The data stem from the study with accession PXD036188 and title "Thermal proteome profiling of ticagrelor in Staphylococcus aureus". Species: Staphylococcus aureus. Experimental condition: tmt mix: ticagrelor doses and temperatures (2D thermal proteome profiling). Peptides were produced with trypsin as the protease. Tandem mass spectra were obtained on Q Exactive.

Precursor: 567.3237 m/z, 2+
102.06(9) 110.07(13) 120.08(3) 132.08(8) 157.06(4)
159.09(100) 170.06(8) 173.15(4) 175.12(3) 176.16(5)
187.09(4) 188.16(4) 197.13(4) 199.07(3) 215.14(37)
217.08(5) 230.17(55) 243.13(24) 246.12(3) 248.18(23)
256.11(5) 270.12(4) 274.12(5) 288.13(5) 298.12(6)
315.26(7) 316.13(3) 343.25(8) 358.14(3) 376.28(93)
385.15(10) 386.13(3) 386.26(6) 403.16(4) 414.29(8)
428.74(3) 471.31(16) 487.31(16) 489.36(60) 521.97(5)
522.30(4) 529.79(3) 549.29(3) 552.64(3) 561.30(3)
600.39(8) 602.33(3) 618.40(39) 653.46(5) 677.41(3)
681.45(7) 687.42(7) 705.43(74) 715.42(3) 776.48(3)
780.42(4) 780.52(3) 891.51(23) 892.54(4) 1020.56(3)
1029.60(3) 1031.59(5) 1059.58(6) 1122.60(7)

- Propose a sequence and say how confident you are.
  IEWSEIK[TMT6plex] [0.99]

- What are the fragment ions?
  - y(1), 376.28
- y(2), 489.36
- y(3), 618.40
- y(4), 705.43
- y(5), 891.51
- y(6), 1020.56
- b(2), 243.13
- y(3)-H2O, 600.39
- y(4)-H2O, 687.42
- a(2), 215.14
- internal-SE-H2O, 199.07
- internal-SE, 217.08
- internal-WS-CO, 246.12
- internal-WS-H2O, 256.11
- internal-WS, 274.12
- internal-EW-CO, 288.13
- internal-EW-H2O, 298.12
- internal-EW, 316.13
- internal-EWS-H2O, 385.15
- internal-EWS, 403.16
- imm(E), 102.06
- imm(W), 159.09
- intact tag, 230.17

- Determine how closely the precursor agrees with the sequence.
  The m/z should be 567.3238 in theory, so the error is -0.2 ppm.

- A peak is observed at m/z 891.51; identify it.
  The ion observed at m/z 891.51 is y(5). It represents the last 5 residues (WSEIK), charge 1+.